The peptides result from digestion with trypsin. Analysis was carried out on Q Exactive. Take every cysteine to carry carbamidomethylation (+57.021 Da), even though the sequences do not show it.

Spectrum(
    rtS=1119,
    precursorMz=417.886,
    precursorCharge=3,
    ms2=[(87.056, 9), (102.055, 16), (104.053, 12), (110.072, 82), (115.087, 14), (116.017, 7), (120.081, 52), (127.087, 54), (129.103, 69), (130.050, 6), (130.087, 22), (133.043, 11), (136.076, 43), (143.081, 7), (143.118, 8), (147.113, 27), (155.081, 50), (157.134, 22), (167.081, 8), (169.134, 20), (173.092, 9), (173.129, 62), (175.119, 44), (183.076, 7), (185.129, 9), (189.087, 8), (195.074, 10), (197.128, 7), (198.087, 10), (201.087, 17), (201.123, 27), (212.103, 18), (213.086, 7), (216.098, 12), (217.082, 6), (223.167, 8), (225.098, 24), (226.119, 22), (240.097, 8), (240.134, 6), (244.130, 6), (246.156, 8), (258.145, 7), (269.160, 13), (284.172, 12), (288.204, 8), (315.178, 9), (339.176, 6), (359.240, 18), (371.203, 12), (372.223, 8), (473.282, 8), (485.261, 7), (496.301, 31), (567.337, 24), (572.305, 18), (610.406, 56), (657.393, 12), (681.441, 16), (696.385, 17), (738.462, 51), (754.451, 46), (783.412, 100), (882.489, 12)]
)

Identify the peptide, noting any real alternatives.
GPGGTVSEAHLAR
Probability: 99%
Other contenders: none close

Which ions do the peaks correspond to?
175.119,y1
246.156,y2
359.240,y3
496.301,y4
567.337,y5
284.172,y5^2
696.385,y6
783.412,y7
882.489,y8
155.081,b2
212.103,b3
127.087,a2
198.087,internal-GGT-18
216.098,internal-GGT
240.134,internal-GTV-18
258.145,internal-GTV
102.055,Imm-E
110.072,Imm-H